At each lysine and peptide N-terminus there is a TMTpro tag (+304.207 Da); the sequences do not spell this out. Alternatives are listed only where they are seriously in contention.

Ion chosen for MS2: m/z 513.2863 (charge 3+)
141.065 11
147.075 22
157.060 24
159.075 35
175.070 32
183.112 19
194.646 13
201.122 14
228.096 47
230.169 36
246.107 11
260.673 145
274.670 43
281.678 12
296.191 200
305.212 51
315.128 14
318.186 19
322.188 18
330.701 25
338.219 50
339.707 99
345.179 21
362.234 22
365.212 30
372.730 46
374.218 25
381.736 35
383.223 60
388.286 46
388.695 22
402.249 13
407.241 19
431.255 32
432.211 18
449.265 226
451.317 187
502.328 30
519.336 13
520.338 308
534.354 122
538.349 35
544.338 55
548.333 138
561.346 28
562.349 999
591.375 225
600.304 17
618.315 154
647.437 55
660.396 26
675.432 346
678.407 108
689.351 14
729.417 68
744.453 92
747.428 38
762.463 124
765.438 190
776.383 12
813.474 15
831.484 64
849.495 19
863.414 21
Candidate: GSLISSAS[Phospho]K
Posterior probability: 99%
Formula: C51[13C]14H115N12[15N]4O23P; Monoisotopic mass: 1536.8410 Da; Backbone bonds with an ion: 8 of 8; Measured neutral mass: 1536.837 Da; Order not fixed by the main ion series: none
Ion assignments: b3 at 562.35, b4 at 675.43, y2-H3PO4 at 520.34, b2 at 449.27, y3-H3PO4 at 591.38, y3-H3PO4^2 at 296.19, y5-H3PO4 at 765.44, y1 at 451.32, y2 at 618.32, y2-H3PO4^2 at 260.67, b5 at 762.46, a3 at 534.35, y4-H3PO4 at 678.41, y4-H3PO4^2 at 339.71, b5-H2O at 744.45, b6-H2O at 831.48, y5-H3PO4^2 at 383.22, a4 at 647.44, b3-H2O at 544.34, tag ion at 305.21, int. SSA-H2O at 228.10, int. SA at 159.08, int. SS at 175.07, b2-H2O at 431.26, int. SS-H2O at 157.06, int. SS-CO at 147.08, y4^2 at 388.70, b1 at 362.23, y5 at 863.41, y3^2 at 345.18, b6 at 849.50, int. SL-H2O at 183.11, y5^2 at 432.21, y2-H2O at 600.30, int. SL at 201.12, y3 at 689.35, y4 at 776.38, int. SA-H2O at 141.07, int. SSA at 246.11

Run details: The protein sample was treated with trypsin for digestion. These are HCD spectra.